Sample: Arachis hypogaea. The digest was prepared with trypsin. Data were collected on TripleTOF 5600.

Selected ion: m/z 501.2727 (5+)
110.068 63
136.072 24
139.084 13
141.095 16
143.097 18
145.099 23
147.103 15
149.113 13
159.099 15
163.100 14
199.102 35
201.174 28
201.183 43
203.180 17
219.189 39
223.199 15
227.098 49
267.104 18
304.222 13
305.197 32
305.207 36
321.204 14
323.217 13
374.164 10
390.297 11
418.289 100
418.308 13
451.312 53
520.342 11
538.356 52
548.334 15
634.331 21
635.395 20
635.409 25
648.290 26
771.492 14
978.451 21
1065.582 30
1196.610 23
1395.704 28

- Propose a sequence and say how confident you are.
  [iTRAQ8plex]-IPFHHEMAQVPEFPSK[iTRAQ8plex]
Conf.: 99%
Not ruled out: none

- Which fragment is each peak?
  390.297 a1
418.289 b1
451.312 y1
520.342 y2-H2O
538.356 y2
634.331 b8++
635.409 y3
648.290 PFHHE internal
1065.582 b6
1196.610 b7
1395.704 b9

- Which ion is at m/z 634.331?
  m/z 634.331 is identified as b8++, representing the first 8 residues (IPFHHEMA), charge 2+.

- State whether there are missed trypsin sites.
  It has none.

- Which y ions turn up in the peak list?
  y1, y2 and y3.

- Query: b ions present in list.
  b1, b6, b7, b8 and b9.